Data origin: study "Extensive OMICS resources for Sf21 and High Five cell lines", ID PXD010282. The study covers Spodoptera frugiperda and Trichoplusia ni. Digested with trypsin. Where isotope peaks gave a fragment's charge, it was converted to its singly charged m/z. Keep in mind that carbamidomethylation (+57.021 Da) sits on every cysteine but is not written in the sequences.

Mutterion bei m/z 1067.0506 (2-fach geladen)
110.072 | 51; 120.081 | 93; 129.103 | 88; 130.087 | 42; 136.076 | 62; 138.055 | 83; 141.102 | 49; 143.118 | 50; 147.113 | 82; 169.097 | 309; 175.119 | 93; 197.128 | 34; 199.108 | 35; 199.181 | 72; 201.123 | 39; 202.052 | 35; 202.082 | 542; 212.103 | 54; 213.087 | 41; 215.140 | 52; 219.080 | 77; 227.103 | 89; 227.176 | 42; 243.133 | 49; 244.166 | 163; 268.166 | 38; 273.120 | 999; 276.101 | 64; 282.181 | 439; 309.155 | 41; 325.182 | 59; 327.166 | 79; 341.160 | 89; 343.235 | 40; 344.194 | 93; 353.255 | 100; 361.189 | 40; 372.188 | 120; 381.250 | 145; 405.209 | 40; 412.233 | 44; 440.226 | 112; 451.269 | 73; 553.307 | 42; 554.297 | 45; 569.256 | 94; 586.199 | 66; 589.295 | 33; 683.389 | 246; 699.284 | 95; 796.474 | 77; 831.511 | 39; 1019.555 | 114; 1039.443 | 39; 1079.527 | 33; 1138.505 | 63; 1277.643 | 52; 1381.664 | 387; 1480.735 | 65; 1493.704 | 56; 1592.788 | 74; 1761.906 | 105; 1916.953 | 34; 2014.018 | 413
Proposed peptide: SNAVPAIVPDEEDLPGWVPK
Confidence: 0.99
Other candidates: none in contention
Bond coverage: 10 of 19 | Specificity: one end was not made by the enzyme
Assigned peaks:
- y_1-H2O+, 129.103
- y_1-NH3+, 130.087
- int PA-CO, 141.102
- y_1+, 147.113
- int PA, 169.097
- int VP, 197.128
- b_2+, 202.082
- int PD, 213.087
- y_2+, 244.166
- int AVP, 268.166
- b_3+, 273.120
- int PAI, 282.181
- int PGW, 341.160
- y_3+, 343.235
- a_4+, 344.194
- b_4+, 372.188
- int VPAI, 381.250
- int PGWV, 440.226
- int PDEED, 586.199
- y_6+, 683.389
- int PDEEDL, 699.284
- y_7+, 796.474
- y_12+, 1381.664
- y_13+, 1480.735
- y_16+, 1761.906